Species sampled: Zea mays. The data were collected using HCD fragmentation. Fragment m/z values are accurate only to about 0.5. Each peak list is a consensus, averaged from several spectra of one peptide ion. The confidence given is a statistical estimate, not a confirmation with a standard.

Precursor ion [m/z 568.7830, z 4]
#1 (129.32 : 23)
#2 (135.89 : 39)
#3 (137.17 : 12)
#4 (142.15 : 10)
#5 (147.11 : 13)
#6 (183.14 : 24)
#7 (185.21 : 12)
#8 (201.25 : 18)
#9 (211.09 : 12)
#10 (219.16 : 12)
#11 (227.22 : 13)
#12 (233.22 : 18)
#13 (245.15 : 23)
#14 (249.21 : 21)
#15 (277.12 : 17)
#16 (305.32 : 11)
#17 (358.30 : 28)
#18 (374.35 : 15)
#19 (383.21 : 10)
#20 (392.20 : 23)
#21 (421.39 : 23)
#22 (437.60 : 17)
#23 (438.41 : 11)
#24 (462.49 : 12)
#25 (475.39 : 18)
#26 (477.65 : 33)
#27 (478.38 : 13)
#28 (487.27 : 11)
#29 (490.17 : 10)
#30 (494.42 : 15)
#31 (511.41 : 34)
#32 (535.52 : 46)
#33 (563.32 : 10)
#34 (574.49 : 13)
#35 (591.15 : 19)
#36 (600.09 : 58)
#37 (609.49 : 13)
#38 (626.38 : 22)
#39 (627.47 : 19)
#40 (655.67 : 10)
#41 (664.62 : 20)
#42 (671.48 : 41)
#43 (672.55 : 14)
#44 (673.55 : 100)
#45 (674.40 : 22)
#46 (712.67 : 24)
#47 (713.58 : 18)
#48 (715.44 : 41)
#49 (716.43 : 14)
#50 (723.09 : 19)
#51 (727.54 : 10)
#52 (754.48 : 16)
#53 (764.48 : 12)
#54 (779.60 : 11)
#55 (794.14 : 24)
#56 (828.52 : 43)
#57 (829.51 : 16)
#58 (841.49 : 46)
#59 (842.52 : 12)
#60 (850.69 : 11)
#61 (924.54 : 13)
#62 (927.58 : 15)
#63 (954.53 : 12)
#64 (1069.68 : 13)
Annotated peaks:
ion	m/z
y1 +K	147.11
y3 +AR	374.35
y4 +H	511.41
y5 +D	626.38
y6 +Q	754.48
y7 +S	841.49
y7++	421.39
y8 +I	954.53
y9 +D	1069.68
y9++	535.52
y10++ +E	600.09
y11++ +F	673.55
y12++ +V	723.09
y13++ +L	779.60
b2 +M[+15.9949]P	245.15
b3 +L	358.30
b6 +MPE	715.44
b7 +L	828.52
b8 +V	927.58
b7 iso1	829.51
y7 iso1	842.52
Shortlist:
#1 M[+15.9949]PLMPELVFEDISQDHARK | 0.95
Mods: oxidation on M1 | Elemental formula: C99H158N26O31S2 | Calculated monoisotopic mass: 2271.1028 Da | Intensity explained: 46% | Cleavages seen: 14 of 18 | Residues whose order the peaks leave open: M1-P2, M4-E6, A17-R18